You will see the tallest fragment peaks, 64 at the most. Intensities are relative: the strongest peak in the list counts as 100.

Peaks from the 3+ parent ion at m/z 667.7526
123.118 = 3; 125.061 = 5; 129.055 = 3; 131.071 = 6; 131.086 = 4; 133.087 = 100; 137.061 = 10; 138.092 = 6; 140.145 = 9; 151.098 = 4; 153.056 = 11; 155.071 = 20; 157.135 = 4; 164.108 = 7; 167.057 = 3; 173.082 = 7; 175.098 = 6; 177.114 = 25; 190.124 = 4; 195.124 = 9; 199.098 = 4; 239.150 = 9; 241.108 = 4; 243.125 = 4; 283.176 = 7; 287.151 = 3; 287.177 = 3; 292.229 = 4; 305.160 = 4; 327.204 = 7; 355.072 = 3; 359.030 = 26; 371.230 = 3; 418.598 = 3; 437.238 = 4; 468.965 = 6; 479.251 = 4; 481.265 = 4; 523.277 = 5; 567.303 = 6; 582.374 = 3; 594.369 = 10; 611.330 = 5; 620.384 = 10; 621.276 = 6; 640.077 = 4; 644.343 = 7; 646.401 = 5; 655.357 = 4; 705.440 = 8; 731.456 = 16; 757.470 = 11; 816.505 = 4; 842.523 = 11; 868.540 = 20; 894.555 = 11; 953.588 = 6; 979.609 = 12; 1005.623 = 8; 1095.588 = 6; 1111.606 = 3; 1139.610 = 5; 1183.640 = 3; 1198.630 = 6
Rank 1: VNVNLLIFLLNKK[+57.0215]FLR
Confidence in the match: 0.30
Measured neutral mass: 2000.236 Da
Matched peaks: 731.456 is y11++; 894.555 is y14++; 620.384 is y4+; 523.277 is b5-NH3+

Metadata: Organism: Homo sapiens. Recorded for this sample: strain: Jurkat clone E6-1; material: cells; medium: RPMI-1640 with 10% FBS. The protease used was trypsin. The instrument was Q Exactive. Fragments with a clear isotope pattern were recalculated as singly charged ions.